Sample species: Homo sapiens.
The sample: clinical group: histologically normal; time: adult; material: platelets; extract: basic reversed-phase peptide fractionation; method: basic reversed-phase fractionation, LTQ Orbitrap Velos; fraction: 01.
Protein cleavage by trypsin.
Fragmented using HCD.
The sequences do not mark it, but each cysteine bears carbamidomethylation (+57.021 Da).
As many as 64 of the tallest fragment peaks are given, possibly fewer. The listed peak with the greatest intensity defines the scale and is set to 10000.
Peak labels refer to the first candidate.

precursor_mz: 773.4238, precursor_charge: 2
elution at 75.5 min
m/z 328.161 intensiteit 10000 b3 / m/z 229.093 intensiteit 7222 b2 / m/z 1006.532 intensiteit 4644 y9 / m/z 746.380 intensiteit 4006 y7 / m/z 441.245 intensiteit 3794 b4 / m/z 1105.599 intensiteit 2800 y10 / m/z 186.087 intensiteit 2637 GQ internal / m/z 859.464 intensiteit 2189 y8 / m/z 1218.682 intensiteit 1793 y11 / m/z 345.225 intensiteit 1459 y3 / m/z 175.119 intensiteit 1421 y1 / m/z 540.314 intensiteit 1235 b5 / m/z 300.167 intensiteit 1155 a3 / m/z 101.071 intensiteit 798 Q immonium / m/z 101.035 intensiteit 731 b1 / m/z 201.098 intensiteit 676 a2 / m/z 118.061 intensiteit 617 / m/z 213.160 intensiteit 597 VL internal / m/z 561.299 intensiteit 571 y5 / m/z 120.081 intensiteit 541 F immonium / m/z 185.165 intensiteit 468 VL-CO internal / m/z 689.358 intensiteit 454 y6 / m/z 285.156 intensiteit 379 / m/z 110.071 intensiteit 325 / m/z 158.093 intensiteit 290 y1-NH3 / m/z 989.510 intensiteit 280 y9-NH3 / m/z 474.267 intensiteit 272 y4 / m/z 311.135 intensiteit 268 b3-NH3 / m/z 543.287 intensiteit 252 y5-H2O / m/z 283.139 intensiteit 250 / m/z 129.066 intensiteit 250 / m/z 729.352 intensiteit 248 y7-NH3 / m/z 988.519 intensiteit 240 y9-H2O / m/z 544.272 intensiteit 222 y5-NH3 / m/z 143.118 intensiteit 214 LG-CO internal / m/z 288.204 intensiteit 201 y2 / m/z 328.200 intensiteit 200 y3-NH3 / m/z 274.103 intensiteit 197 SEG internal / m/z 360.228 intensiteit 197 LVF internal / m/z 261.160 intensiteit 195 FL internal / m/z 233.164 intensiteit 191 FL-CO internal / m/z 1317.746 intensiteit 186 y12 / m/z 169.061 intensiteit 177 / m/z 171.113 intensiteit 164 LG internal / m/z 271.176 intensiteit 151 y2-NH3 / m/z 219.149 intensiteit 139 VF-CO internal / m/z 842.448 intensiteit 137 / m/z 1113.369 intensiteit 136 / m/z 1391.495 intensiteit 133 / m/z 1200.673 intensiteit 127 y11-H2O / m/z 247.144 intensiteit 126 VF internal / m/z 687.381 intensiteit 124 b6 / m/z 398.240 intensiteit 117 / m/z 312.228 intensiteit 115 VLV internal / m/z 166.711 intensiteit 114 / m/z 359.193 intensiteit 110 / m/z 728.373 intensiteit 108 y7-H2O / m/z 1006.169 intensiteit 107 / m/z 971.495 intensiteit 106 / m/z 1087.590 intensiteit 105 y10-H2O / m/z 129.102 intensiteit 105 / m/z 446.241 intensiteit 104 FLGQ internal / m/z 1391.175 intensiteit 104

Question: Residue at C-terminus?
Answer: R = arginine.

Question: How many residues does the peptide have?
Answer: 14 residues long.

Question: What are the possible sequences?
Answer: [Carbamyl]-GQVLVFLGQSEGLR
Est. probability: 0.99

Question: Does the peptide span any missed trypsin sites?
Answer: It has none.

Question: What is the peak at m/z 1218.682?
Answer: m/z 1218.682 corresponds to y11, i.e. the last 11 residues (LVFLGQSEGLR), charge 1+.